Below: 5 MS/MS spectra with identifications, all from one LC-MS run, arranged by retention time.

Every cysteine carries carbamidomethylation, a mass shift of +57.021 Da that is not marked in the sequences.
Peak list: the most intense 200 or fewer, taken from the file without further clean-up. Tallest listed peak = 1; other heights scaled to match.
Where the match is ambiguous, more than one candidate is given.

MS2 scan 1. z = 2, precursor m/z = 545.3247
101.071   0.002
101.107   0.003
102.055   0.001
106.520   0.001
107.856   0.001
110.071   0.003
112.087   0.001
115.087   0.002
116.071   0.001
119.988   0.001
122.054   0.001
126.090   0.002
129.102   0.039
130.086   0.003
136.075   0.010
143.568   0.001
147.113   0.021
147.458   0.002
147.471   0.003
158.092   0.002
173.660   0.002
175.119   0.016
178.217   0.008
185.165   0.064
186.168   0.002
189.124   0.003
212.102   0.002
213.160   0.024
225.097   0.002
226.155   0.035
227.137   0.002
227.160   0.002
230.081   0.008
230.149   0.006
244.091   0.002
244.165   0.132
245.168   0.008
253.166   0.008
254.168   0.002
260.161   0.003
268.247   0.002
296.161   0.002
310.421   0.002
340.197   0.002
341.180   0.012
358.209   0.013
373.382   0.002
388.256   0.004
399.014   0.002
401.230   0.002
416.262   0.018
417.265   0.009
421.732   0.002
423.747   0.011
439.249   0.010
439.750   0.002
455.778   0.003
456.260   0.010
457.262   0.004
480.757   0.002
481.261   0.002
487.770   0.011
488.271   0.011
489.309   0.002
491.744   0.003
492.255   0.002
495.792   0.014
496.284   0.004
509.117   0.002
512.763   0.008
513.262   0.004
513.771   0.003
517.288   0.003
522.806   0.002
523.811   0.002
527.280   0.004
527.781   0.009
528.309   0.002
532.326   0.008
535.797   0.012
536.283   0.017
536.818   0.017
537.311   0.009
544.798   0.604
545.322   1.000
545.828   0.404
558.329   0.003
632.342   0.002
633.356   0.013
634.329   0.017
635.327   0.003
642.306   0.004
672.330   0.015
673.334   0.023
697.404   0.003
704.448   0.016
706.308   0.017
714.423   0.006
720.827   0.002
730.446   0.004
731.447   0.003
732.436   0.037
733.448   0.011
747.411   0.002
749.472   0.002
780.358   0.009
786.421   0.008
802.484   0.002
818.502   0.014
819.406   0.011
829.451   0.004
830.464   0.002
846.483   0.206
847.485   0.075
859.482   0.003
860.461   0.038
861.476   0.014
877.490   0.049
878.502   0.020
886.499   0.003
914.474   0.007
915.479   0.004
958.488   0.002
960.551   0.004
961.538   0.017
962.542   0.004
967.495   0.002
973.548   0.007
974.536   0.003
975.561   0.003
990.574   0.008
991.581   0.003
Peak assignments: 147.113 y(1) +K; 244.165 y(2) +P; 358.209 y(3) +N; 558.329 y(5) +TV; 714.423 y(6) +R; 877.490 y(7) +Y; 439.249 y(7)++; 990.574 y(8) +I; 495.792 y(8)++; 213.160 b(2) +VI; 532.326 b(4) +YR; 732.436 b(6) +TV; 846.483 b(7) +N; 423.747 b(7)++; 129.102 y(1)-H2O; 130.086 y(1)-NH3; 226.155 y(2)-H2O; 227.137 y(2)-NH3; 340.197 y(3)-H2O; 341.180 y(3)-NH3; 697.404 y(6)-NH3; 859.482 y(7)-H2O; 860.461 y(7)-NH3; 973.548 y(8)-NH3; 829.451 b(7)-NH3; 185.165 a(2); 704.448 a(6); 536.818 parent-NH3++; 545.322 parent++; 212.102 int. NP; 101.107 K immonium; 112.087 R-NH3 immonium; 136.075 Y immonium; 186.168 a(2) 13C; 227.160 y(2)-H2O 13C; 245.168 y(2) 13C; 439.750 y(7)++ 13C; 537.311 parent-NH3++ 13C; 545.828 parent++ 13C; 733.448 b(6) 13C; 830.464 b(7)-NH3 13C; 847.485 b(7) 13C; 861.476 y(7)-NH3 13C; 878.502 y(7) 13C; 974.536 y(8)-NH3 13C; 991.581 y(8) 13C
First choice: VIYRTVNPK (99%)
Likely interfering peptide: LRADTDLQR, 2+, precursor 544.30. Ions: 175.119 y(1); 416.262 y(3); 456.260 b(4); 632.342 y(5); 672.330 b(6)

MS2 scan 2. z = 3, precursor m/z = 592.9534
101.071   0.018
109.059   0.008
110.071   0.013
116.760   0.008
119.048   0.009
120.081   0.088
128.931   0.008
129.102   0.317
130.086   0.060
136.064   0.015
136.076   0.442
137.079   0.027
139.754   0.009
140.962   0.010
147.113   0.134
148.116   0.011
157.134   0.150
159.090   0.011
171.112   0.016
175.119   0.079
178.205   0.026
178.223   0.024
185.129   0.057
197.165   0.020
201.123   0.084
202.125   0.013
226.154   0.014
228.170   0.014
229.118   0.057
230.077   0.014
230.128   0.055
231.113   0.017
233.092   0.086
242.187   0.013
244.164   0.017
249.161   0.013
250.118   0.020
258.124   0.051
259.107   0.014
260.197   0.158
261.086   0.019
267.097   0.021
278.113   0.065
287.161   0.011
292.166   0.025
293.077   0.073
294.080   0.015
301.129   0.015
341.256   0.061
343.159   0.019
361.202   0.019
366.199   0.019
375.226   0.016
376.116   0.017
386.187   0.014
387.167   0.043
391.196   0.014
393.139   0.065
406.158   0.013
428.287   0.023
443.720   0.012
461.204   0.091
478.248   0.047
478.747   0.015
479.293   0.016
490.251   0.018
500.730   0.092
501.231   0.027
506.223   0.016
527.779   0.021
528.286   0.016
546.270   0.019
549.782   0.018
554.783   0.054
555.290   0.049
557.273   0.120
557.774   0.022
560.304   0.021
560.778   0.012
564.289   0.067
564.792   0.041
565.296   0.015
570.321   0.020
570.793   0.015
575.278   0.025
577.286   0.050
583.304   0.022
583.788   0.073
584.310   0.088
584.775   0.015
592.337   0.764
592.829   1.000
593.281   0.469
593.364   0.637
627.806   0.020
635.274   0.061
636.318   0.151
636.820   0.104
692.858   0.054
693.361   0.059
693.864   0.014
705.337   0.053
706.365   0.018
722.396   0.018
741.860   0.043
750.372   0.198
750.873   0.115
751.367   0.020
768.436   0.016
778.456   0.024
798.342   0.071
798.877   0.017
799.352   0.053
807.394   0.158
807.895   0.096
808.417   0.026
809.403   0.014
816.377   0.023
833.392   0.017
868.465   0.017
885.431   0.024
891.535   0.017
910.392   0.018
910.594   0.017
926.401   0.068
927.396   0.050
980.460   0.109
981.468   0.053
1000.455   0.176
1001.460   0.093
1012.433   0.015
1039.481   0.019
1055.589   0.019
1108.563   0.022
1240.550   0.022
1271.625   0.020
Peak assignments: 147.113 y(1) +K; 260.197 y(2) +L; 375.226 y(3) +D; 490.251 y(4) +D; 577.286 y(5) +S; 705.337 y(6) +Q; 833.392 y(7) +Q; 980.460 y(8) +F; 1108.563 y(9) +K; 554.783 y(9)++; 1271.625 y(10) +Y; 636.318 y(10)++; 692.858 y(11)++ +L; 750.372 y(12)++ +D; 807.394 y(13)++ +N; 278.113 b(2) +YN; 393.139 b(3) +D; 506.223 b(4) +L; 129.102 y(1)-H2O; 130.086 y(1)-NH3; 242.187 y(2)-H2O; 816.377 y(7)-NH3; 546.270 y(9)-NH3++; 627.806 y(10)-NH3++; 741.860 y(12)-NH3++; 798.877 y(13)-NH3++; 261.086 b(2)-NH3; 376.116 b(3)-NH3; 250.118 a(2); 201.123 int. DL-CO; 229.118 int. DL; 230.077 int. ND; 292.166 int. YK; 343.159 int. NDL; 101.071 Q immonium; 120.081 F immonium; 136.076 Y immonium; 137.079 Y immonium 13C; 148.116 y(1) 13C; 202.125 int. DL-CO 13C; 555.290 y(9)++ 13C; 636.820 y(10)++ 13C; 693.361 y(11)++ 13C; 693.864 y(11)++ 13C2; 750.873 y(12)++ 13C; 751.367 y(12)++ 13C2; 807.895 y(13)++ 13C; 981.468 y(8) 13C
First choice: YNDLYKFQQSDDLK (99%)

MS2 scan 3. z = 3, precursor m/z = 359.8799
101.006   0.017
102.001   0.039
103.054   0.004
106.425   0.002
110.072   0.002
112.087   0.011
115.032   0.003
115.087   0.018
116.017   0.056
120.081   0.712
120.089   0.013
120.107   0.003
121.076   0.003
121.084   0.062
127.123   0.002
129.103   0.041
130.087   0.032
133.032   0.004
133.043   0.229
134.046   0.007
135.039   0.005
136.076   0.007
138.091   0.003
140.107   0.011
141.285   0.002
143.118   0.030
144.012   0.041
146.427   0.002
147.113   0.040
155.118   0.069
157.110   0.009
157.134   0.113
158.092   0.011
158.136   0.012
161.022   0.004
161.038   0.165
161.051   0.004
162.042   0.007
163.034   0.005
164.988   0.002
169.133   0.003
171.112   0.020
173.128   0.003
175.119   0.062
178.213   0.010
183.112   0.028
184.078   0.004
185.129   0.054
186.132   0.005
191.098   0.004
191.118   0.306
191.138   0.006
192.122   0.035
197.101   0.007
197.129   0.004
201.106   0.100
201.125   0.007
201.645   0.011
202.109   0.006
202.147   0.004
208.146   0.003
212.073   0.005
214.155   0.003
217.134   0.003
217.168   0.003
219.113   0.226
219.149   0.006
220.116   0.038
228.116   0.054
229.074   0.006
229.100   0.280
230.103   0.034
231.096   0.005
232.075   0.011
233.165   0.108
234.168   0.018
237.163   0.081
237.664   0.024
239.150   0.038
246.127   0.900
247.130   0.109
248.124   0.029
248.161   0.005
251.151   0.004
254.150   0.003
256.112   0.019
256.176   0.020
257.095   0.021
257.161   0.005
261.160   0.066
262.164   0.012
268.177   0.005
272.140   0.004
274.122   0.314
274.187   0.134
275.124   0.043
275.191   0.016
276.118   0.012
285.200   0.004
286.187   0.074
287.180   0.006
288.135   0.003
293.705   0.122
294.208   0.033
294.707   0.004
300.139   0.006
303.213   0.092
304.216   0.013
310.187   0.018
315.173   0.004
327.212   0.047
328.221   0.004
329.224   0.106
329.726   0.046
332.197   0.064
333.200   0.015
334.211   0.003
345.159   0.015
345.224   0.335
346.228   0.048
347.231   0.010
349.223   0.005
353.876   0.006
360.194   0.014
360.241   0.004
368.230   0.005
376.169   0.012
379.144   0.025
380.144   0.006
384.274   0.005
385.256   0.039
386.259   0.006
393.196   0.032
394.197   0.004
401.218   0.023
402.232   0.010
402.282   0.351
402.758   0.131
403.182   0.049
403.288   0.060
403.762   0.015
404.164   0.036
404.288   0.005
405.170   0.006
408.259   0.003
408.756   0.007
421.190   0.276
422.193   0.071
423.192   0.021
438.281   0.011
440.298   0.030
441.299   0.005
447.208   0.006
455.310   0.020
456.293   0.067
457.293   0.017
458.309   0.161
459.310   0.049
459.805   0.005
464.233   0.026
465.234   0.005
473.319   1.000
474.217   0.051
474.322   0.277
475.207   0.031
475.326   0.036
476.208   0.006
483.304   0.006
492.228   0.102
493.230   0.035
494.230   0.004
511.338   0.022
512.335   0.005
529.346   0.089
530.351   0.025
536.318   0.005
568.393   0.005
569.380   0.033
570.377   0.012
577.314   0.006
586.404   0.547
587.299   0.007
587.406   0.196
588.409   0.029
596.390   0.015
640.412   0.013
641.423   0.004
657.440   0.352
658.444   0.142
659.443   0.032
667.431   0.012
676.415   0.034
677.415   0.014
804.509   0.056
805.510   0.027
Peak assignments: 147.113 y(1) +K; 303.213 y(2) +R; 402.282 y(3) +V; 201.645 y(3)++; 473.319 y(4) +A; 237.163 y(4)++; 586.404 y(5) +L; 293.705 y(5)++; 657.440 y(6) +A; 329.224 y(6)++; 804.509 y(7) +F; 402.758 y(7)++; 274.122 b(2) +CI; 421.190 b(3) +F; 492.228 b(4) +A; 129.103 y(1)-H2O; 130.087 y(1)-NH3; 285.200 y(2)-H2O; 286.187 y(2)-NH3; 384.274 y(3)-H2O; 385.256 y(3)-NH3; 455.310 y(4)-H2O; 456.293 y(4)-NH3; 569.380 y(5)-NH3; 640.412 y(6)-NH3; 256.112 b(2)-H2O; 403.182 b(3)-H2O; 474.217 b(4)-H2O; 587.299 b(5)-H2O; 133.043 a(1); 246.127 a(2); 393.196 a(3); 464.233 a(4); 353.876 parent-H2O+++; 143.118 int. AV-CO; 157.134 int. AL-CO; 171.112 int. AV; 185.129 int. AL; 191.118 int. FA-CO; 219.113 int. FA; 233.165 int. IF-CO; 256.176 int. VR; 261.160 int. IF; 327.212 int. AVR; 332.197 int. IFA; 440.298 int. LAVR; 112.087 R-NH3 immonium; 120.081 F immonium; 134.046 a(1) 13C; 158.136 int. AL-CO 13C; 186.132 int. AL 13C; 192.122 int. FA-CO 13C; 202.147 y(3)++ 13C; 220.116 int. FA 13C; 234.168 int. IF-CO 13C; 237.664 y(4)++ 13C; 247.130 a(2) 13C; 262.164 int. IF 13C; 275.124 b(2) 13C; 294.208 y(5)++ 13C; 294.707 y(5)++ 13C2; 304.216 y(2) 13C; 328.221 int. AVR 13C; 329.726 y(6)++ 13C; 333.200 int. IFA 13C; 386.259 y(3)-NH3 13C; 394.197 a(3) 13C; 403.288 y(3) 13C; 404.288 y(3) 13C2; 422.193 b(3) 13C; 423.192 b(3) 13C2; 441.299 int. LAVR 13C; 457.293 y(4)-NH3 13C; 465.234 a(4) 13C; 474.322 y(4) 13C; 475.326 y(4) 13C2; 493.230 b(4) 13C; 494.230 b(4) 13C2; 570.377 y(5)-NH3 13C; 587.406 y(5) 13C; 588.409 y(5) 13C2; 641.423 y(6)-NH3 13C; 658.444 y(6) 13C; 659.443 y(6) 13C2; 805.510 y(7) 13C
First choice: CIFALAVRK (99%)

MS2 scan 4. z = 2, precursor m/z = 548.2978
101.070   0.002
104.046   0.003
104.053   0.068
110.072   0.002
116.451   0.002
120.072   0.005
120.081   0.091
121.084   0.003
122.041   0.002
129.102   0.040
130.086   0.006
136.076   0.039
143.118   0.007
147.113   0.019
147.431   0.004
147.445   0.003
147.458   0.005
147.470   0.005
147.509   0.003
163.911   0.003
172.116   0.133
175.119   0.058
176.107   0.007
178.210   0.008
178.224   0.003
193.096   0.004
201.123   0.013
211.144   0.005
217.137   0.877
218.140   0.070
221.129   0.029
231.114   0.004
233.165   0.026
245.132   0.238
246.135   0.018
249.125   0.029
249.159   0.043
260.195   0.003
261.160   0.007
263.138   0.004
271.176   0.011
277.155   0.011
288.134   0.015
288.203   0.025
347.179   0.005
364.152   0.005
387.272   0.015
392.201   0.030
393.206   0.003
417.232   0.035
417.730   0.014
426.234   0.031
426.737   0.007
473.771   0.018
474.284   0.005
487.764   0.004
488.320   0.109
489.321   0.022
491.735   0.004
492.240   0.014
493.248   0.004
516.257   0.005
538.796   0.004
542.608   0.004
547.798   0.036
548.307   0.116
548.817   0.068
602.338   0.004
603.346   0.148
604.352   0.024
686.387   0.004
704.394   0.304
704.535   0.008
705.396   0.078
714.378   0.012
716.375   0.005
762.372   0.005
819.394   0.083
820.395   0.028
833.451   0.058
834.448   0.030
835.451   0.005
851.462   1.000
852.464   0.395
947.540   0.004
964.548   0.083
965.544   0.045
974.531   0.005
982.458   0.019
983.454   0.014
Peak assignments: 175.119 y(1) +R; 288.203 y(2) +I; 387.272 y(3) +V; 488.320 y(4) +T; 603.346 y(5) +D; 704.394 y(6) +T; 851.462 y(7) +F; 426.234 y(7)++; 964.548 y(8) +I; 245.132 b(2) +MI; 392.201 b(3) +F; 271.176 y(2)-NH3; 686.387 y(6)-H2O; 833.451 y(7)-H2O; 417.232 y(7)-H2O++; 473.771 y(8)-H2O++; 217.137 a(2); 201.123 int. TV; 221.129 int. FT-CO; 231.114 int. FT-H2O; 233.165 int. IF-CO; 249.125 int. FT; 261.160 int. IF; 364.152 int. FTD; 104.053 M immonium; 120.081 F immonium; 121.084 F immonium 13C; 218.140 a(2) 13C; 246.135 b(2) 13C; 393.206 b(3) 13C; 417.730 y(7)-H2O++ 13C; 426.737 y(7)++ 13C; 489.321 y(4) 13C; 604.352 y(5) 13C; 705.396 y(6) 13C; 834.448 y(7)-H2O 13C; 835.451 y(7)-H2O 13C2; 852.464 y(7) 13C; 965.544 y(8) 13C
First choice: MIFTDTVIR (99%)

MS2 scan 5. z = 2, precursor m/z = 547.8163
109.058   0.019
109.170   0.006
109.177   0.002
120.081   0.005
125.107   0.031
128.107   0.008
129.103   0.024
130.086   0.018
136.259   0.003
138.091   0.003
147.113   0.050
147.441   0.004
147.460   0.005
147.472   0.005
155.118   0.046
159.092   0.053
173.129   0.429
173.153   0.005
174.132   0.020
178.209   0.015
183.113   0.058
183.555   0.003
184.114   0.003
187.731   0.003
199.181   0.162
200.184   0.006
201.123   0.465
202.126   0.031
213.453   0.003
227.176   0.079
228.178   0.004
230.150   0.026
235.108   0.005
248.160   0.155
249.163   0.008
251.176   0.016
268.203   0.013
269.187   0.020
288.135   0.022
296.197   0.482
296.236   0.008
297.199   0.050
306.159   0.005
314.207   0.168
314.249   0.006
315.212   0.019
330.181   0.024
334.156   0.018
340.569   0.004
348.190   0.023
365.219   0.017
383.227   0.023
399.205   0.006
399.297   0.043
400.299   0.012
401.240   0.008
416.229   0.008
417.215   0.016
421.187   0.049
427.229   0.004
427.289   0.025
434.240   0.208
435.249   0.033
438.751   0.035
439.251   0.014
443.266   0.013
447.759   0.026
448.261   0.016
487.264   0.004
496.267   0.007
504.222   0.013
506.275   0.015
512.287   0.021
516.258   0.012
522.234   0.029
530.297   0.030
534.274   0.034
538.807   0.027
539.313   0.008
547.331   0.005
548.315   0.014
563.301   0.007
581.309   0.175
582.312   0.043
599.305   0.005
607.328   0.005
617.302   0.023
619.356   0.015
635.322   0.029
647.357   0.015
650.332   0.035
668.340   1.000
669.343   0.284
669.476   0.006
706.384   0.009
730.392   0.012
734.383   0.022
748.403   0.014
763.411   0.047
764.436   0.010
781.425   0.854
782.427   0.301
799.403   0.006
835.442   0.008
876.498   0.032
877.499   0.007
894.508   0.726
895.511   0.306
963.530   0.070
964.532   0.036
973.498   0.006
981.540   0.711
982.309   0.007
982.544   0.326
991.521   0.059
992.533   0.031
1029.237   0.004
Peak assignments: 147.113 y(1) +K; 248.160 y(2) +T; 434.240 y(3) +W; 581.309 y(4) +F; 668.340 y(5) +S; 781.425 y(6) +L; 894.508 y(7) +L; 447.759 y(7)++; 981.540 y(8) +S; 201.123 b(2) +LS; 314.207 b(3) +L; 427.289 b(4) +L; 129.103 y(1)-H2O; 130.086 y(1)-NH3; 230.150 y(2)-H2O; 416.229 y(3)-H2O; 417.215 y(3)-NH3; 563.301 y(4)-H2O; 650.332 y(5)-H2O; 763.411 y(6)-H2O; 876.498 y(7)-H2O; 438.751 y(7)-H2O++; 963.530 y(8)-H2O; 183.113 b(2)-H2O; 296.197 b(3)-H2O; 173.129 a(2); 399.297 a(4); 538.807 parent-H2O++; 199.181 int. LL-CO; 227.176 int. LL; 235.108 int. SF; 288.135 int. WT; 306.159 int. FW-CO; 330.181 int. LSF-H2O; 334.156 int. FW; 348.190 int. LSF; 401.240 int. SLLS; 421.187 int. SFW; 522.234 int. SFWT; 534.274 int. LSFW; 120.081 F immonium; 159.092 W immonium; 174.132 a(2) 13C; 184.114 b(2)-H2O 13C; 200.184 int. LL-CO 13C; 202.126 b(2) 13C; 228.178 int. LL 13C; 249.163 y(2) 13C; 297.199 b(3)-H2O 13C; 315.212 b(3) 13C; 400.299 a(4) 13C; 435.249 y(3) 13C; 439.251 y(7)-H2O++ 13C; 448.261 y(7)++ 13C; 539.313 parent-H2O++ 13C; 582.312 y(4) 13C; 669.343 y(5) 13C; 782.427 y(6) 13C; 877.499 y(7)-H2O 13C; 895.511 y(7) 13C; 964.532 y(8)-H2O 13C; 982.544 y(8) 13C
First choice: LSLLSFWTK (99%)

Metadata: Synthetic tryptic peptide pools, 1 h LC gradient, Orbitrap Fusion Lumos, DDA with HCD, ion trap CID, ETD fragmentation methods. Experimental condition: run type: standard; material: synthetic tryptic peptide pool. Which fragmentation method? HCD. Material: synthetic peptides.